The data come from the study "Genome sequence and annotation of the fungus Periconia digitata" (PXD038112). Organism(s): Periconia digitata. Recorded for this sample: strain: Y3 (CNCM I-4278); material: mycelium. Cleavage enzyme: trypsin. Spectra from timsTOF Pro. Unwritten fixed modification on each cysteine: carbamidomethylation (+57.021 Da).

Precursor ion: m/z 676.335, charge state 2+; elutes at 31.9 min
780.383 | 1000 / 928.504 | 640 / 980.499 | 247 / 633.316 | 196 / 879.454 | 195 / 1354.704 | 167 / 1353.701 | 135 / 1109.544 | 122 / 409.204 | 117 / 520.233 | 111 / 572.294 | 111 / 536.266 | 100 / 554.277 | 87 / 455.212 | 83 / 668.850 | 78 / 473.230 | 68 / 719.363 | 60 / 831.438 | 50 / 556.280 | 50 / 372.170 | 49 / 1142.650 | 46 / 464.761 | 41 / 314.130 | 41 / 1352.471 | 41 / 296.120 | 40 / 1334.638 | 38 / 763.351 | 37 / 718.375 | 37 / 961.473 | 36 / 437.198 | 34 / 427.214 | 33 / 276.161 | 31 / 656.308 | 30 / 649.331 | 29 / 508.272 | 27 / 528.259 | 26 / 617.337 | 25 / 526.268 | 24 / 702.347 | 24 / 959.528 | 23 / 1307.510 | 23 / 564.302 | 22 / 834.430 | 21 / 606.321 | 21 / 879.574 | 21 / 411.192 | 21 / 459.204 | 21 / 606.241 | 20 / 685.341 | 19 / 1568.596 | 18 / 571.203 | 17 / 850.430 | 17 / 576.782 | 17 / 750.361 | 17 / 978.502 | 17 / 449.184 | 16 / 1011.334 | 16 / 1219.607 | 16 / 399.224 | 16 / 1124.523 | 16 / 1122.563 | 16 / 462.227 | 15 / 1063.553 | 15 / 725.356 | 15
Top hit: ELETVFLEDTR (confidence 99%)
Chemical formula: C59H94N14O22; Monoisotopic mass: 1350.6667 Da; Explained intensity: 52%; Cleavages seen: 8 of 10; Source protein: Coatomer subunit beta (PDIGIT_LOCUS931, A0A9W4U2C7); Position in protein: 639-649; Residues whose order the peaks leave open: E1-L2, T10-R11
Labelled peaks:
ion	m/z
y2	276.161
b3	372.170
b4-H2O	455.212
internal LEDT	459.204
b4	473.230
y4	520.233
b5-H2O	554.277
b5	572.294
y5	633.316
b6	719.363
y6-NH3	763.351
y6	780.383
y7	879.454
b8	961.473
y8	980.499
y9	1109.544